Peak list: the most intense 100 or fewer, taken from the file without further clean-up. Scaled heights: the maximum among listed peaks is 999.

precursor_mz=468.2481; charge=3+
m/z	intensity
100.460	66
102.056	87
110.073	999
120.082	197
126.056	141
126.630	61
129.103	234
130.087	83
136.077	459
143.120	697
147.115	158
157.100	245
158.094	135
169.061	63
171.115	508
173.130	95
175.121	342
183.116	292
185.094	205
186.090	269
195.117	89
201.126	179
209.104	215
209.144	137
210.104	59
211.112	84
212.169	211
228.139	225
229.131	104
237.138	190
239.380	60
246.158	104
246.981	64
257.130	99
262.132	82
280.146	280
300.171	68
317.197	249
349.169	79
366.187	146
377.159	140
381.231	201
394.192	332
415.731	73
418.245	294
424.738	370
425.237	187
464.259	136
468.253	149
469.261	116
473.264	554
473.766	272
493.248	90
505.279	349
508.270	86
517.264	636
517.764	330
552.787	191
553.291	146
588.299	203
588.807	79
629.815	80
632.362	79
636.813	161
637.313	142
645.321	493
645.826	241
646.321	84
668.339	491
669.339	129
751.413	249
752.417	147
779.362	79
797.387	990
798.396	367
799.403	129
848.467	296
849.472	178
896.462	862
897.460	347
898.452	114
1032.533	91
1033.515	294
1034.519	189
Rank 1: INAAHVEYSTAAR
ID confidence: high
Molecular formula: C60H95N19O20
Mass error: +15.9 ppm
Share of listed intensity explained: 58%
Bonds covered: 12 of 12
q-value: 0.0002
Species: Homo sapiens
Neutral mass: 1401.722 Da
Cleavage: one end was not made by the enzyme
Annotated peaks:
102.056 → E immonium
110.073 → H immonium
136.077 → Y immonium
158.094 → y1-NH3
175.121 → y1
186.090 → int NA
209.104 → int AH
209.144 → int HV-CO
211.112 → b2-NH3
228.139 → b2
229.131 → y2-NH3
237.138 → int HV
246.158 → y2
280.146 → int AAH
300.171 → y3-NH3
317.197 → y3
418.245 → y4
493.248 → b9^2+
505.279 → y5
517.264 → y9^2+
517.764 → y9^2+ iso1
552.787 → y10^2+
553.291 → y10^2+ iso1
588.299 → y11^2+
636.813 → y12-NH3^2+
637.313 → y12-NH3^2+ iso1
645.321 → y12^2+
645.826 → y12^2+ iso1
668.339 → y6
669.339 → y6 iso1
797.387 → y7
798.396 → y7 iso1
799.403 → y7 iso2
896.462 → y8
897.460 → y8 iso1
898.452 → b8
1033.515 → y9
1034.519 → y9 iso1

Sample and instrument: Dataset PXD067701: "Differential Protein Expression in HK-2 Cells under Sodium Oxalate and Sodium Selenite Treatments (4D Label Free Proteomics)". Sample: Homo sapiens. The digest was prepared with trypsin. Instrument used: Q Exactive. Fragmentation used: HCD.